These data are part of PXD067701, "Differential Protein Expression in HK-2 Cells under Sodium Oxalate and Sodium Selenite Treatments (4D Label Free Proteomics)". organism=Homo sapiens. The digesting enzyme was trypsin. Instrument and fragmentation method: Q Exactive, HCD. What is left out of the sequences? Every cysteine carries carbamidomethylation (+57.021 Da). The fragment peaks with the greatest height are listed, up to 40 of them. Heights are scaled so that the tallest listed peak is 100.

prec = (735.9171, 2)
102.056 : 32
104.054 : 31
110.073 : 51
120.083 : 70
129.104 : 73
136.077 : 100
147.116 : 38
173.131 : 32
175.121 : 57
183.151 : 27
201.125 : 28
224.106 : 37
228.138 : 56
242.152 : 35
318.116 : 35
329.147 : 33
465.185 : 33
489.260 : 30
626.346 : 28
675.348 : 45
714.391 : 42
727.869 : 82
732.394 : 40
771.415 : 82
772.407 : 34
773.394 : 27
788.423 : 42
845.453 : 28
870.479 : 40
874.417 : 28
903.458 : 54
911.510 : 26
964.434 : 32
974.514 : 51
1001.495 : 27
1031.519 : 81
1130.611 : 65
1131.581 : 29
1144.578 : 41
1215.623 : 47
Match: AGVIGVELGSVWQR [secure]
Mods: none | Formula: C66H107N19O19 | Calculated mass: 1469.7991 Da | Share of listed intensity explained: 24% | Source protein: Dihydrolipoyl dehydrogenase, mitochondrial (DLD, P09622) | Taxon: Homo sapiens | Cleavage: one end was not made by the enzyme | Residues the ladder does not order: A1-V3, G5-V6, S10-V11, W12-Q13
Assignments: {"Imm-E": 102.056, "y1": 175.121, "b3": 228.138, "y3": 489.260, "b7": 626.346, "y5": 675.348, "y6": 732.394, "y7": 845.453, "y8": 974.514, "y10": 1130.611}